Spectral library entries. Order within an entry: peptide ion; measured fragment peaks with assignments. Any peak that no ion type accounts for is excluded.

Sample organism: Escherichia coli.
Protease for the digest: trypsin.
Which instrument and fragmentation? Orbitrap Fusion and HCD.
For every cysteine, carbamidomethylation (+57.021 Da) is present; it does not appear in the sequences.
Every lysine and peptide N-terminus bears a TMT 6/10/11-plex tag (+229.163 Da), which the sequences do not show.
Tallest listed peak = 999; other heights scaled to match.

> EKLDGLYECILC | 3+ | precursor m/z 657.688
	{133.043, 316} immonium C(cam)
	{136.076, 151} immonium Y
	{179.048, 999} y1
	{274.122, 28} y2-H2O
	{292.132, 366} y2
	{415.287, 33} b3++
	{472.800, 677} b4++
	{501.311, 289} b5++
	{557.853, 679} b6++
	{639.384, 491} b7++
	{639.886, 605} b7++ 13C
	{703.906, 697} b8++
	{704.407, 976} b8++ 13C
	{775.414, 36} b9-NH3++
	{775.911, 43} b9-NH3++ 13C
	{783.921, 483} b9++
	{784.422, 899} b9++ 13C
	{840.466, 27} b10++
	{840.965, 51} b10++ 13C
	{944.593, 66} b4
	{1001.615, 37} b5
	{1086.701, 35} a6
	{1114.697, 69} b6
	{1277.761, 33} b7
	{1406.804, 52} b8
	{1407.805, 70} b8 13C
Match probability: 98%

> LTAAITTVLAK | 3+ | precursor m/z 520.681
	{157.133, 19} int AI-CO
	{185.128, 12} int AI
	{185.165, 29} int VL-CO
	{213.159, 14} int VL
	{343.260, 34} b1
	{376.281, 428} y1
	{444.307, 48} b2
	{447.318, 899} y2
	{487.350, 20} a3
	{497.334, 12} b3-H2O
	{515.345, 212} b3
	{542.392, 15} y3-H2O
	{558.387, 39} a4
	{560.402, 713} y3
	{586.381, 999} b4
	{659.471, 105} y4
	{671.471, 31} a5
	{699.465, 366} b5
	{760.518, 60} y5
	{782.502, 160} b6-H2O
	{800.513, 100} b6
	{861.565, 23} y6
	{883.549, 271} b7-H2O
	{901.560, 67} b7
	{982.617, 31} b8-H2O
Match probability: 99%

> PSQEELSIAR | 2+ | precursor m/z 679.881
	{158.092, 154} y1-NH3
	{175.119, 923} y1
	{201.123, 65} int LS
	{229.129, 283} y2-NH3
	{246.156, 126} y2
	{342.213, 78} y3-NH3
	{359.240, 90} y3
	{446.272, 121} y4
	{559.356, 520} y5
	{670.876, 580} precursor-H2O++
	{688.398, 334} y6
	{772.409, 156} a5
	{800.405, 999} b5
	{817.441, 190} y7
	{885.493, 81} a6
	{913.488, 424} b6
	{945.499, 142} y8
	{972.525, 93} a7
	{982.509, 491} b7-H2O
	{1000.520, 860} b7
	{1032.530, 347} y9
	{1085.608, 89} a8
	{1095.593, 181} b8-H2O
	{1113.603, 224} b8
	{1184.636, 234} b9
Match probability: 99%

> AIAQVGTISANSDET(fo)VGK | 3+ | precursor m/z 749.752
	{159.076, 97} int GT
	{185.055, 52} int SD-H2O
	{202.082, 94} int NS
	{203.066, 87} int SD
	{273.119, 47} int SAN
	{301.213, 127} b1
	{376.282, 229} y1
	{414.297, 205} b2
	{433.303, 999} y2
	{485.334, 291} b3
	{532.371, 333} y3
	{585.398, 83} a4
	{613.393, 977} b4
	{643.403, 257} y4-H2O
	{661.413, 145} y4
	{684.466, 49} a5
	{712.461, 390} b5
	{769.482, 292} b6
	{772.445, 70} y5-H2O
	{790.456, 214} y5
	{842.534, 72} a7
	{852.519, 362} b7-H2O
	{870.529, 450} b7
	{905.483, 164} y6
	{965.602, 94} b8-H2O
	{983.613, 103} b8
	{992.514, 168} y7
	{1052.632, 50} b9-H2O
	{1070.645, 89} b9
	{1089.534, 57} y8-NH3
	{1106.557, 153} y8
	{1177.594, 59} y9
	{1178.596, 64} y9 13C
	{1247.603, 87} y10-NH3
	{1264.625, 120} y10
Match probability: 90%